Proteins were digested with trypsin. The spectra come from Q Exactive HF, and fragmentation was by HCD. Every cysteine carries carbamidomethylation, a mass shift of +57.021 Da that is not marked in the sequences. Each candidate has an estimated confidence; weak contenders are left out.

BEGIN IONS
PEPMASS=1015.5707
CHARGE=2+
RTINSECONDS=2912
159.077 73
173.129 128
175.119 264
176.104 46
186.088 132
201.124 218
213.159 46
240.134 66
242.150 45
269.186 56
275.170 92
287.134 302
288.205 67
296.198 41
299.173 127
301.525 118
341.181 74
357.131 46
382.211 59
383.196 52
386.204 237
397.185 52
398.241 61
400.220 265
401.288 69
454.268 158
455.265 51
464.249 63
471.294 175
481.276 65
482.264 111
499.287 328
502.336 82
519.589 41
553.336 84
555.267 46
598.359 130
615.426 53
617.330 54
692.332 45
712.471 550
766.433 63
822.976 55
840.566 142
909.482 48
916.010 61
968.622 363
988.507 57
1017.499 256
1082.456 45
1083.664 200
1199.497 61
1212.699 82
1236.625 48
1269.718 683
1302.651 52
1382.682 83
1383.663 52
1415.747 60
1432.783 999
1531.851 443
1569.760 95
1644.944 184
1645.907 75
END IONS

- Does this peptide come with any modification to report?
  No, none.

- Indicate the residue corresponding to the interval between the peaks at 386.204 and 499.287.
  Between the peaks lies a gap of 113.083, matching leucine or isoleucine (L/I), for which the residue mass is 113.084.

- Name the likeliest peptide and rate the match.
  VTGQLVYGEDQKPLTLLR (confidence 99%)

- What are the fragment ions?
  159.08 internal TG | 173.13 a2+ | 175.12 y1+ | 186.09 internal GQ | 201.12 b2+ | 213.16 internal LV | 240.13 b3-H2O+ | 242.15 internal QL | 287.13 internal TGQ | 288.21 y2+ | 299.17 internal GQL | 386.20 b4+ | 398.24 internal GQLV | 400.22 internal TGQL | 401.29 y3+ | 471.29 a5+ | 481.28 b5-H2O+ | 482.26 b5-NH3+ | 499.29 b5+ | 502.34 y4+ | 598.36 b6+ | 615.43 y5+ | 712.47 y6+ | 766.43 y13++ | 822.98 y14++ | 840.57 y7+ | 968.62 y8+ | 1083.66 y9+ | 1212.70 y10+ | 1269.72 y11+ | 1415.75 y12-NH3+ | 1432.78 y12+ | 1531.85 y13+ | 1644.94 y14+

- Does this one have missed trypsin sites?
  No missed sites.

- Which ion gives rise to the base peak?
  m/z 1432.783 is identified as y12+, representing the last 12 residues (YGEDQKPLTLLR), charge 1+.